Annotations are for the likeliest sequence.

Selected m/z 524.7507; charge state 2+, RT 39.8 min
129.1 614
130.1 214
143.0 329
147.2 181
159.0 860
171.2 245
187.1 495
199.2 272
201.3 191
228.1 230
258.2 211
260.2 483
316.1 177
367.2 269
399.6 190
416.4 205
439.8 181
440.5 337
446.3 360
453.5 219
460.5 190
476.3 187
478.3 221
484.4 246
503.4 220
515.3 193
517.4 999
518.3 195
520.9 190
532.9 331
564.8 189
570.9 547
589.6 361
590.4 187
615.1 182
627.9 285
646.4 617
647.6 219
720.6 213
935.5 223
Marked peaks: 147.2 is y1, 260.2 is y2, 517.4 is y5, 646.4 is y6, 129.1 is y1-H2O, 199.2 is b2-H2O, 460.5 is y4 or y8++, 159.0 is immonium W, 518.3 is y5 isotope, 647.6 is y6 isotope
Best hit: ESWEGAELK (very strong)
PTMs: none
Error: -0.4 ppm
Intensity explained: 38%
Bonds covered: 4 of 8

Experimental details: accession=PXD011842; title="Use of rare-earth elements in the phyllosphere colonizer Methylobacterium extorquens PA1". The material is from Methylorubrum extorquens PA1. Sample details: strain: PA1; material: bacterial cells. Peptides were produced with trypsin as the protease. Measured on Orbitrap Fusion (HCD). Fragment tolerance: 0.5 m/z.